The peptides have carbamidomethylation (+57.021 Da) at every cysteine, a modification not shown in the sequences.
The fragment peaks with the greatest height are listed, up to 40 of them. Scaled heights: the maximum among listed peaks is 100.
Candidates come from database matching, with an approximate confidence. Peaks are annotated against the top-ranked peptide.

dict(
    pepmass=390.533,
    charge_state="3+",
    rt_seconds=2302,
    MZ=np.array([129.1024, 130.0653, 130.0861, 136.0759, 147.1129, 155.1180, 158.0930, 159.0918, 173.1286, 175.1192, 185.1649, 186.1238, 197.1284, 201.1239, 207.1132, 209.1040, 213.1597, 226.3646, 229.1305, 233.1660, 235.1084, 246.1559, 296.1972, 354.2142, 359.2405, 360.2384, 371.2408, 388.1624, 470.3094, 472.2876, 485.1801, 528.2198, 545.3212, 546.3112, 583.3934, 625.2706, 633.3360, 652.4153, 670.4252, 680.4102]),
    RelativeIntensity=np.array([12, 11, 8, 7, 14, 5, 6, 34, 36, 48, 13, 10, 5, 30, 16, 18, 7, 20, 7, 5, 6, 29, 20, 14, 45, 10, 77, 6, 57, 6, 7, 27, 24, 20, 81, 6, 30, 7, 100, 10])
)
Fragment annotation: 175.1192 -> y1 | 359.2405 -> y3 | 159.0918 -> imm W | 246.1559 -> y2 | 528.2198 -> b5 | 545.3212 -> y4 | 209.1040 -> b2 | 229.1305 -> y2-17 | 158.0930 -> y1-17 | 625.2706 -> b6
Call: AHFDGPWIAR
Match confidence: 0.99
Mods: none; Chemical formula: C55H76N16O13; Calculated monoisotopic mass: 1168.5778 Da; Backbone bonds with an ion: 6 of 9; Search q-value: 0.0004; Protein match: Unconventional myosin-VI (MYO6, Q9UM54); Measured neutral mass: 1168.577 Da; Cleavage: one end was not made by the enzyme

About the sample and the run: The sample analysed here came from Homo sapiens. Experimental condition: strain: MCF7; material: cells; extract: pan-14-3-3 immunoprecipitation. Digest: trypsin. Setup: Orbitrap Exploris 480, HCD.